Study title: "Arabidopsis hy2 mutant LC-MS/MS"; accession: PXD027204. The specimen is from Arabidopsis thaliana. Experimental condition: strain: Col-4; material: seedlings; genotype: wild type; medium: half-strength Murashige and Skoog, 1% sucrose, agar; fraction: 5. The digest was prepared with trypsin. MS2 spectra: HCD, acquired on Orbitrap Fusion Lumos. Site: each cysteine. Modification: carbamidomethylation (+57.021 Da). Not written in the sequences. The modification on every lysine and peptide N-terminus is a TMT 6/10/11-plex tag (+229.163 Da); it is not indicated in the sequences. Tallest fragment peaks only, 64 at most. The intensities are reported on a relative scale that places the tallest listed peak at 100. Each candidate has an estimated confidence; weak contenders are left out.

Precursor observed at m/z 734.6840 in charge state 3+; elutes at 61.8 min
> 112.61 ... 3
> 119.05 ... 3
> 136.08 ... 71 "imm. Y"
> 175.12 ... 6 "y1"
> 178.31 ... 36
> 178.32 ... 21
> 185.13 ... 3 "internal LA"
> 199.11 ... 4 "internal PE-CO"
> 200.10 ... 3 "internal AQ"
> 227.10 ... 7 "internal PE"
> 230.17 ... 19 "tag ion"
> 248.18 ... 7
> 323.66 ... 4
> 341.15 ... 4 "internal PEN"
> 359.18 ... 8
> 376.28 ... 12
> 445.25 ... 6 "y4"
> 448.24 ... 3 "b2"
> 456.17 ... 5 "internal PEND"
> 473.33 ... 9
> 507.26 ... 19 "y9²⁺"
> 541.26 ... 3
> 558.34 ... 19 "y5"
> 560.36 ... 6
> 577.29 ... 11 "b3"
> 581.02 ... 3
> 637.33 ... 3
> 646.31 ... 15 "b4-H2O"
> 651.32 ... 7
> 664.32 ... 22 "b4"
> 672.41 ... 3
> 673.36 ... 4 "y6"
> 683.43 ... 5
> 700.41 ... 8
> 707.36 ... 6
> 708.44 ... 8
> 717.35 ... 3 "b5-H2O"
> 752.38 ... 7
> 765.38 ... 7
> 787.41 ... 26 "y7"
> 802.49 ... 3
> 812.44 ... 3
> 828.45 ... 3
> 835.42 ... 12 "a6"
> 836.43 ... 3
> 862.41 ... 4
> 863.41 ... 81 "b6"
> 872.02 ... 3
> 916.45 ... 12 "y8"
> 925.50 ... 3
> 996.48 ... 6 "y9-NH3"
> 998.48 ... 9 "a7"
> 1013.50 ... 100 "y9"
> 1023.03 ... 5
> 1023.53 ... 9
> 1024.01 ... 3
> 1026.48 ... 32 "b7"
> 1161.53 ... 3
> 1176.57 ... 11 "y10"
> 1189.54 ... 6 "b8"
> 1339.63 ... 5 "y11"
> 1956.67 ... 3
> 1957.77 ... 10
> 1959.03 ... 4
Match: SMESAQYYPENDLAQAR
Est. probability: 99%
PTMs: only the fixed ones
Chemical formula: C91[13C]4H145N24[15N]O33S
Calculated mass: 2201.0262 Da
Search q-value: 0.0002